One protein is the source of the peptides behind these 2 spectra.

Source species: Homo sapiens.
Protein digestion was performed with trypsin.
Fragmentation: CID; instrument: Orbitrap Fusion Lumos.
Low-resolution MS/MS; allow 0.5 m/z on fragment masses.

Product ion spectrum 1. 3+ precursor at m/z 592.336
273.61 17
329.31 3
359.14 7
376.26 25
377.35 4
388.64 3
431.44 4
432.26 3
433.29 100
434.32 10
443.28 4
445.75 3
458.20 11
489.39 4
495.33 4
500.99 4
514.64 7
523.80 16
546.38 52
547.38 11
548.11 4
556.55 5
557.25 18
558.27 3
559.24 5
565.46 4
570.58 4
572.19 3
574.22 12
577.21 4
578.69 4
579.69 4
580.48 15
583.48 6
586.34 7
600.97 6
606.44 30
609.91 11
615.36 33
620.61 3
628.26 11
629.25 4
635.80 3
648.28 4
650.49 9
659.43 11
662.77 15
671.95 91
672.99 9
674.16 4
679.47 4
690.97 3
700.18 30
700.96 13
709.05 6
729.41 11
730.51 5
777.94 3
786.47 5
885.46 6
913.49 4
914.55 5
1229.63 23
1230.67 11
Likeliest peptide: AMGVVVATGVNTEIGK(+229.16) (prob. 0.99)
What each peak is: 273.61 (y3^2); 359.14 (b4); 376.26 (y1); 377.35 (y1 13C); 433.29 (y2); 434.32 (y2 13C); 443.28 (b10^2); 445.75 (y6^2); 458.20 (b5); 495.33 (y7^2); 523.80 (y8^2); 546.38 (y3); 547.38 (y3 13C); 557.25 (b6); 558.27 (b6 13C); 574.22 (y9^2); 606.44 (b13-H2O^2); 609.91 (y10^2); 615.36 (b13^2); 628.26 (b7); 629.25 (b7 13C); 650.49 (y11-H2O^2); 659.43 (y11^2); 662.77 (b14-H2O^2); 671.95 (b14^2); 700.18 (b15^2 or y12-H2O^2); 709.05 (y12^2); 729.41 (b8); 730.51 (b8 13C); 786.47 (b9); 885.46 (b10); 1229.63 (b13); 1230.67 (b13 13C)

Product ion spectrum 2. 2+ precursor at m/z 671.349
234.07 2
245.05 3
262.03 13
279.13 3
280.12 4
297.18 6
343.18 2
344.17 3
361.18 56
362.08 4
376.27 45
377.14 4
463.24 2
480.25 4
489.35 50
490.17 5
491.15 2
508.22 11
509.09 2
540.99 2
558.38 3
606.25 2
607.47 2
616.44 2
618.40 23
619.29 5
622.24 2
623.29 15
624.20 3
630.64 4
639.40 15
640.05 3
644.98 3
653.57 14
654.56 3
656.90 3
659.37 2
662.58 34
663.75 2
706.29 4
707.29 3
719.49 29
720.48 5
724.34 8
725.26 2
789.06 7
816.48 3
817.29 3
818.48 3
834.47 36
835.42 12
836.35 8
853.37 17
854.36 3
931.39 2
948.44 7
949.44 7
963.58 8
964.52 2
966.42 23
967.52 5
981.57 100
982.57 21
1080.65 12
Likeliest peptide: M(+15.99)NVFDTELK(+229.16) (prob. 0.99)
What each peak is: 234.07 (a2); 245.05 (b2-NH3); 262.03 (b2); 343.18 (b3-H2O); 344.17 (b3-NH3); 361.18 (b3); 362.08 (b3 13C); 376.27 (y1); 377.14 (y1 13C); 480.25 (a4); 489.35 (y2); 508.22 (b4); 509.09 (b4 13C); 606.25 (b5-NH3); 618.40 (y3); 619.29 (y3 13C); 623.29 (b5); 624.20 (b5 13C); 662.58 (p-H2O^2); 706.29 (b6-H2O); 719.49 (y4); 720.48 (y4 13C); 724.34 (b6); 725.26 (b6 13C); 816.48 (y5-H2O); 834.47 (y5); 835.42 (y5 13C); 853.37 (b7); 854.36 (b7 13C); 948.44 (b8-H2O); 949.44 (b8-NH3); 963.58 (y6-H2O); 966.42 (b8); 967.52 (b8 13C); 981.57 (y6); 982.57 (y6 13C); 1080.65 (y7)

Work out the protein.
Sarcoplasmic/endoplasmic reticulum calcium ATPase 2 (ATP2A2, P16615).

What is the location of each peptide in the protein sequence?
AMGVVVATGVNTEIGK (219-234), MNVFDTELK (452-460).

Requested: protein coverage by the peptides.
25 of 1042 residues covered (2%).